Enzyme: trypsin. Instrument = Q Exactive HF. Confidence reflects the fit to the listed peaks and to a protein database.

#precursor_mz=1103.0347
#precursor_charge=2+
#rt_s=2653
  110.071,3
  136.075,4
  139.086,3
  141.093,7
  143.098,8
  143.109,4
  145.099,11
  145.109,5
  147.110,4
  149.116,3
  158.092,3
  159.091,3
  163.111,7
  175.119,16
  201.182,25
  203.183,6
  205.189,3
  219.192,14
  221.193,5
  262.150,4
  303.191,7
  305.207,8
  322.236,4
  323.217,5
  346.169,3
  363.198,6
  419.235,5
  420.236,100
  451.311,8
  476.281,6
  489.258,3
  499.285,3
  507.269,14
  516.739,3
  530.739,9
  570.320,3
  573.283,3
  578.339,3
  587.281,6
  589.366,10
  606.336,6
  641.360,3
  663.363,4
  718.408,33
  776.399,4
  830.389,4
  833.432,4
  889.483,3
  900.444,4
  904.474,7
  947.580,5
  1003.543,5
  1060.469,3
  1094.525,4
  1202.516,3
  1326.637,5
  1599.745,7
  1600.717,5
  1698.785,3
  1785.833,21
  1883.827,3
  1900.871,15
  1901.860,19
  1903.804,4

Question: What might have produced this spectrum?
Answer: (+304.21)-N(+0.98)SVGSEC(+57.02)YVADEIITSR (99%)

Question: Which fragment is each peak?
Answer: 136.075 (Y immonium) | 158.092 (y1-17) | 175.119 (y1) | 262.150 (y2) | 346.169 (y3-17) | 363.198 (y3) | 420.236 (b1) | 476.281 (y4) | 489.258 (b2-18) | 507.269 (b2) | 578.339 (a3) | 589.366 (y5) | 606.336 (b3) | 663.363 (b4) | 718.408 (y6) | 833.432 (y7) | 904.474 (y8) | 1003.543 (y9) | 1094.525 (precursor-17^2+) | 1202.516 (b8) | 1326.637 (y11) | 1599.745 (y14) | 1698.785 (y15) | 1785.833 (y16)